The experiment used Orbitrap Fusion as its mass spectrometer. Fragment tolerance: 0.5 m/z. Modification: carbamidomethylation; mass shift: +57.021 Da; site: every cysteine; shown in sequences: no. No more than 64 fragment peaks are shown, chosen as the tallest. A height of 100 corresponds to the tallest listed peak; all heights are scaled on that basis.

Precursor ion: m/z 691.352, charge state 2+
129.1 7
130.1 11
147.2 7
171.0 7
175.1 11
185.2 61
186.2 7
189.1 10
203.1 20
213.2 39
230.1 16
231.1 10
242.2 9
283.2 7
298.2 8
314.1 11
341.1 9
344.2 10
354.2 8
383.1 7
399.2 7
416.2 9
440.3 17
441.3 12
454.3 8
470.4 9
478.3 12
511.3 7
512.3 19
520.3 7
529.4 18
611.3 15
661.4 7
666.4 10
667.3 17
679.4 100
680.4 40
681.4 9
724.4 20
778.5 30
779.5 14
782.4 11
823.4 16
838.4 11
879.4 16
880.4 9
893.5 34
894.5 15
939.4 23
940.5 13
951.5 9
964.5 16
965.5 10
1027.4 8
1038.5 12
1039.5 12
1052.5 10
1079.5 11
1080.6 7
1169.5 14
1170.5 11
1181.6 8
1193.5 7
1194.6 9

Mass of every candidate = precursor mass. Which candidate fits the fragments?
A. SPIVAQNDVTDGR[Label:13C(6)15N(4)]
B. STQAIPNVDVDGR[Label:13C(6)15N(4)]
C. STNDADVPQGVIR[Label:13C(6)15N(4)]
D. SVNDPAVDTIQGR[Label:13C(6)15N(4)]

Answer: C (STNDADVPQGVIR[Label:13C(6)15N(4)]).

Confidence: near certain
Labelled peaks: y6 (679.4), y1 (185.2), y6 isotope (680.4), y8 (893.5), y7 (778.5), y9 (964.5), y8 isotope (894.5), y7 isotope (779.5), y10 (1079.5), b8-H2O (782.4), y9 isotope (965.5), b2 (189.1), y4 (454.3), y2 (298.2), y6-H2O (661.4), y10 isotope (1080.6), b2-H2O (171.0), y11 (1193.5)